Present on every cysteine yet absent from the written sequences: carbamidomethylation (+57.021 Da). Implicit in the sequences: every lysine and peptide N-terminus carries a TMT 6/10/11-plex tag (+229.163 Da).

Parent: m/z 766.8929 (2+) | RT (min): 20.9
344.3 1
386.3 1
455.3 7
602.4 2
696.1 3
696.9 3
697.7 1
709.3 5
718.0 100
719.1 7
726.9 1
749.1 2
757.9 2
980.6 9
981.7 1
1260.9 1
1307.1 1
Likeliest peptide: RS[Phospho]PPPSPTTQR
Est. probability: 85%
PTMs: phosphorylation on S2
Molecular formula: C59[13C]4H107N19[15N]O22P
Calculated monoisotopic mass: 1531.7711 Da
Bonds covered: 1 of 10
Organism: Mus musculus
Measured neutral mass: 1531.771 Da
Order not fixed by the main ion series: R1-S2, P3-R11
Fragment ions:
344.3 1 unassigned
386.3 1 unassigned
455.3 7 b2-98
602.4 2 unassigned
696.1 3 unassigned
696.9 3 unassigned
697.7 1 unassigned
709.3 5 unassigned
718.0 100 precursor-98(2+)
719.1 7 unassigned
726.9 1 unassigned
749.1 2 unassigned
757.9 2 unassigned
980.6 9 y9
981.7 1 y9 iso1
1260.9 1 b10-98
1307.1 1 unassigned

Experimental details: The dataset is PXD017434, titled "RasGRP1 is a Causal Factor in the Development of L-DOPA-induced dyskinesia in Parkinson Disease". The sample under study is from Mus musculus. Striatum lysed in RIPA, acetone precipitated, reduced/alkylated, trypsin digested, TMT labelled and pooled; phosphopeptides enriched with Fe-NTA; nanoLC on PepMap C18 (240 min gradient), Orbitrap Fusion SPS-MS3. Sample details: material: striatum; treatment: L-DOPA; extract: phosphopeptide enrichment (Fe-NTA). Proteolytic enzyme: trypsin. Fragmentation by CID; spectra measured on Orbitrap Fusion. The fragment scans are low resolution (about ±0.5 m/z).